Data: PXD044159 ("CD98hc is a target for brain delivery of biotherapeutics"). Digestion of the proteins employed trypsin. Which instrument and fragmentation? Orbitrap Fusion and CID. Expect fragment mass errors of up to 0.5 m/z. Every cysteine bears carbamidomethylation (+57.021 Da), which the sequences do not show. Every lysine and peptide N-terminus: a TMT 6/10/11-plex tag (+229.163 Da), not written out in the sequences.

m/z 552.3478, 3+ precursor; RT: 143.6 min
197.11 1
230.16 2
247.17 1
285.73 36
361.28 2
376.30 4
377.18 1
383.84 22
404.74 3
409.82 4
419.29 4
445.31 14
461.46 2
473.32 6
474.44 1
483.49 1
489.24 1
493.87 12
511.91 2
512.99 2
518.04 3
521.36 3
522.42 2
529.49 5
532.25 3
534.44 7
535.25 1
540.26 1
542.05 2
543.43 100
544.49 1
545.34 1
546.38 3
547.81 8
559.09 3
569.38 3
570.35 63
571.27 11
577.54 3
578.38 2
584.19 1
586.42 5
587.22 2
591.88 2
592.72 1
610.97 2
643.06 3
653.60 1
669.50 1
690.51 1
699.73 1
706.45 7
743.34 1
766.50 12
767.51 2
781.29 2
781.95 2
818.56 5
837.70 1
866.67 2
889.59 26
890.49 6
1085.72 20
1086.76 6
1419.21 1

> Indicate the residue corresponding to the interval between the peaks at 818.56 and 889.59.
The gap equals 71.03 and corresponds to alanine (A), which has a residue mass of 71.04.

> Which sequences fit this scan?
LFSLQAPVPPK - very high

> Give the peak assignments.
{"376.30": "y1", "473.32": "y2", "570.35": "y3", "285.73": "y3^2+", "669.50": "y4", "766.50": "y5", "383.84": "y5^2+", "419.29": "y6^2+", "690.51": "b4", "818.56": "b5", "409.82": "b5^2+", "889.59": "b6", "445.31": "b6^2+", "493.87": "b7^2+", "1085.72": "b8", "543.43": "b8^2+", "591.88": "b9^2+", "534.44": "b8-H2O^2+", "546.38": "p-H2O^3+", "377.18": "y1 isotope", "474.44": "y2 isotope", "571.27": "y3 isotope", "767.51": "y5 isotope", "890.49": "b6 isotope", "1086.76": "b8 isotope"}

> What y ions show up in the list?
y1, y2, y3, y4, y5 and y6.